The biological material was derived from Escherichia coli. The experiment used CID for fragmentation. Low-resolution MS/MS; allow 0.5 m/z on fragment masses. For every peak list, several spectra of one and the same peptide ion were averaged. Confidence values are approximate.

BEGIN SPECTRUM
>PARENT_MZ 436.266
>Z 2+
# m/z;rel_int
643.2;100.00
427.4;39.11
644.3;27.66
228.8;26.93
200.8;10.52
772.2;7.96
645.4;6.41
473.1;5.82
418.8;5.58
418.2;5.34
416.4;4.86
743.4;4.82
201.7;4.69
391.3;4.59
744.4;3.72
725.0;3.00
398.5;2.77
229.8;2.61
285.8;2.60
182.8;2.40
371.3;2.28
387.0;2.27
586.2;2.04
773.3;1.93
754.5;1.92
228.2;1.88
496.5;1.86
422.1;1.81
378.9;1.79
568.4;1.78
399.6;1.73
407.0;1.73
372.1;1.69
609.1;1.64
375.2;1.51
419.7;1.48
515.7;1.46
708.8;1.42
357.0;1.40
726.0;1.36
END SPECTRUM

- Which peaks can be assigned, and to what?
  473.1 = y4, 586.2 = y5, 643.2 = y6, 772.2 = y7, 228.8 = b2, 285.8 = b3, 200.8 = a2, 427.4 = precursor-H2O^2, 644.3 = y6 iso1, 773.3 = y7 iso1

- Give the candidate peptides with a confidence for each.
  VEGINLVK, probability 0.98